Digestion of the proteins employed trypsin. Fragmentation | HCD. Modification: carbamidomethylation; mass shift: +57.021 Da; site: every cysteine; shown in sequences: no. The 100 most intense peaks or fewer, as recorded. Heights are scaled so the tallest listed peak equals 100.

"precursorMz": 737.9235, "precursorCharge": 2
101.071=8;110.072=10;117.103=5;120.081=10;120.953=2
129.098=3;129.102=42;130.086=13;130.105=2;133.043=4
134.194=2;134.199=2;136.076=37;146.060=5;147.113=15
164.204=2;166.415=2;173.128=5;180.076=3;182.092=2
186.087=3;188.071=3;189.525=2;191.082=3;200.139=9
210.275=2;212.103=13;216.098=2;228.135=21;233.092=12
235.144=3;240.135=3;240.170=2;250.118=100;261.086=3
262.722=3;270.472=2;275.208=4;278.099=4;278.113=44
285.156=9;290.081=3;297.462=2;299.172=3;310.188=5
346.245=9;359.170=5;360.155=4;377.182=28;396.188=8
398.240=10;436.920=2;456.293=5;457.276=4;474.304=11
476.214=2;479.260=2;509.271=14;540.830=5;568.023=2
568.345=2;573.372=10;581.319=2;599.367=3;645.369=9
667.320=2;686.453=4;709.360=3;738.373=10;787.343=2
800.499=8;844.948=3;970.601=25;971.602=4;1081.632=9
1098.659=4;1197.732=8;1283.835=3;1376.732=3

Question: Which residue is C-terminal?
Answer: K, lysine.

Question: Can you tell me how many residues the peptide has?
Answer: A total of 13 residues.

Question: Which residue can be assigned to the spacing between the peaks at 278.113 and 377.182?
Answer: The step is 99.069; valine (V) has residue mass 99.068 and matches it.

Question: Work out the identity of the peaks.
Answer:
* 101.071 = Imm-Q
* 129.102 = y(1)-H2O
* 130.086 = y(1)-NH3
* 130.105 = y(1)-H2O isotope
* 136.076 = Imm-Y
* 147.113 = y(1)
* 186.087 = int(QG)
* 200.139 = int(AK)
* 228.135 = int(VQ)
* 250.118 = a(2)
* 261.086 = b(2)-NH3
* 275.208 = y(2)
* 278.113 = b(2)
* 285.156 = int(VQG)
* 299.172 = int(QGI)
* 346.245 = y(3)
* 359.170 = b(3)-H2O
* 360.155 = b(3)-NH3
* 377.182 = b(3)
* 398.240 = int(VQGI)
* 456.293 = y(4)-H2O
* 457.276 = y(4)-NH3
* 474.304 = y(4)
* 573.372 = y(5)
* 599.367 = y(11)++
* 686.453 = y(6)
* 800.499 = y(7)
* 970.601 = y(9)
* 971.602 = y(9) isotope
* 1081.632 = y(10)-NH3
* 1098.659 = y(10)
* 1197.732 = y(11)

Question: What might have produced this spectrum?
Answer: NYVQGINLVQAKK
How sure: high
Runners-up: nothing close

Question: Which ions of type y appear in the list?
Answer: y1, y2, y3, y4, y5, y6, y7, y9, y10 and y11.

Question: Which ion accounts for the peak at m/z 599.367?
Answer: m/z: 599.367 | Ion: y(11)++ | Description: the last 11 residues (VQGINLVQAKK), charge 2+